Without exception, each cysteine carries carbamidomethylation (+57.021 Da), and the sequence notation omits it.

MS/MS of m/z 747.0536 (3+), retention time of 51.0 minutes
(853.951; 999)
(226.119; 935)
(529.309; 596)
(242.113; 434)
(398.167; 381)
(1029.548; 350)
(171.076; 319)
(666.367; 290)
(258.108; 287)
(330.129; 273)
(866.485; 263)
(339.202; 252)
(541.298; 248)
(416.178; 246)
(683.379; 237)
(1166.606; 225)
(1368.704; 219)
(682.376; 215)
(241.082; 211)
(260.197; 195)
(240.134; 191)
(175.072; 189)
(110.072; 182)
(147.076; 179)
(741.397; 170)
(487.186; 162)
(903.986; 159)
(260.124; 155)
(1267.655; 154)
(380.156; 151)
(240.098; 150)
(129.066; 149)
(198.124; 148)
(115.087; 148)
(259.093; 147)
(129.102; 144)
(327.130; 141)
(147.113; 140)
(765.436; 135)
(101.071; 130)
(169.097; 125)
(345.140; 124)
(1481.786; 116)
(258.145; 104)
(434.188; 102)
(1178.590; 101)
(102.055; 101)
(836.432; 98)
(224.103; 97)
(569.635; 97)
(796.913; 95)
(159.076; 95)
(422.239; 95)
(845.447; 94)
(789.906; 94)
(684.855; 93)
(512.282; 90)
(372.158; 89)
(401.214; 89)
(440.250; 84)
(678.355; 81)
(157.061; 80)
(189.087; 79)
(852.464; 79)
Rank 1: SSTSAVPQITTHYTVHPREK
Conf.: 0.99
Chemical formula: C97H155N29O32
Error: -0.1 ppm
Backbone bonds with an ion: 13 of 19
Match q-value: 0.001
Protein's organism: Mus musculus
Measured neutral mass: 2238.139 Da
Termini: one end was not made by the enzyme
Identified fragments: 101.071 (imm Q); 102.055 (imm E); 110.072 (imm H); 129.102 (y1-H2O); 147.076 (a2); 147.113 (y1); 157.061 (b2-H2O); 159.076 (int(SA)); 171.076 (int(ST-H2O)); 175.072 (b2); 189.087 (int(ST)); 198.124 (int(PQ-CO)); 226.119 (int(PQ)); 242.113 (int(TSA-H2O)); 258.108 (b3-H2O); 258.145 (y2-H2O); 260.124 (int(TSA)); 339.202 (int(PQI)); 345.140 (b4-H2O); 416.178 (b5-H2O); 434.188 (b5); 440.250 (int(PQIT)); 512.282 (y4-NH3); 529.309 (y4); 541.298 (int(PQITT)); 666.367 (y5); 678.355 (int(PQITTH)); 684.855 (y11 2+); 741.397 (y12 2+); 765.436 (y6); 796.913 (y13-NH3 2+); 845.447 (y14-NH3 2+); 853.951 (y14 2+); 866.485 (y7); 1029.548 (y8); 1166.606 (y9); 1267.655 (y10); 1368.704 (y11); 1481.786 (y12)

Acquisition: This sample is of Mus musculus origin. Sample conditions: fraction: SAX fraction pH 11. Enzyme: trypsin. Ions fragmented via HCD.